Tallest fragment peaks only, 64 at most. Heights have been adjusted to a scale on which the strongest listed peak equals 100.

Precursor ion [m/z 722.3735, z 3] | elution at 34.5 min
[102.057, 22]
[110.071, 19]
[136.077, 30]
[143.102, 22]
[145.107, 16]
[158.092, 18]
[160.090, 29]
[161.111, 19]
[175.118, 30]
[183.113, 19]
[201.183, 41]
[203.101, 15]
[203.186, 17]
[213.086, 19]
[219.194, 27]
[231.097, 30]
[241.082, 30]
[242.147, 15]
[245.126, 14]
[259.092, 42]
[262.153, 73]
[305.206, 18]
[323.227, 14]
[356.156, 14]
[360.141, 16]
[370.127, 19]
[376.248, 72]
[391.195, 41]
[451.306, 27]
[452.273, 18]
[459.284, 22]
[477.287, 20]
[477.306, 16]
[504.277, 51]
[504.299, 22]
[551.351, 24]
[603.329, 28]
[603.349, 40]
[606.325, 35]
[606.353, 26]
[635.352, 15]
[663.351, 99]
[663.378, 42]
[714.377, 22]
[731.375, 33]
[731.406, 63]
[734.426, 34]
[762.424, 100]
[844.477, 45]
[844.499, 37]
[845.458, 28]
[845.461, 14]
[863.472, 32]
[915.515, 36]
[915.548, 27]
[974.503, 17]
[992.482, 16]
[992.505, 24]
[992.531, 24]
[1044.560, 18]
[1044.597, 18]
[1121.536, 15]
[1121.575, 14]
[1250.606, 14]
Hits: {"[iTRAQ8plex]-ATEGVTEEEALQVIESR": 0.99}
Mods: an iTRAQ 8-plex tag on the N-terminus
Explained intensity: 56%
Bonds covered: 15 of 16
Protein match: isoamylase (Ahy_A07g033472, A0A445C9C7)
Position in protein: 84-100
Taxon: Arachis hypogaea
Precursor neutral mass: 2164.099 Da
Residues the ladder does not order: E3-G4
Assignments: 762.42 is b5, 663.35 is b4, 262.15 is y2, 376.25 is b1, 731.41 is y6, 504.28 is y4, 259.09 is internal EE, 391.20 is y3, 603.35 is y5, 844.50 is y7, 915.52 is y8, 863.47 is b6, 241.08 is internal EE-H2O, 231.10 is internal TE, 175.12 is y1, 992.53 is b7, 714.38 is y6-NH3, 102.06 is Imm-E, 459.28 is b2-H2O, 213.09 is internal TE-H2O, 158.09 is y1-NH3, 1044.56 is y9, 974.50 is b7-H2O, 360.14 is internal TEE, 477.31 is b2, 203.10 is internal TE-CO, 1250.61 is b9, 1121.58 is b8, 845.46 is b6-H2O, 245.13 is y2-NH3

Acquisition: The sample comes from Arachis hypogaea. Experimental condition: run type: fraction series; material: shell; extract: high-pH reversed-phase peptide fraction; itraq channels: mixed treatment conditions. Protease for the digest: trypsin. Instrument = TripleTOF 5600.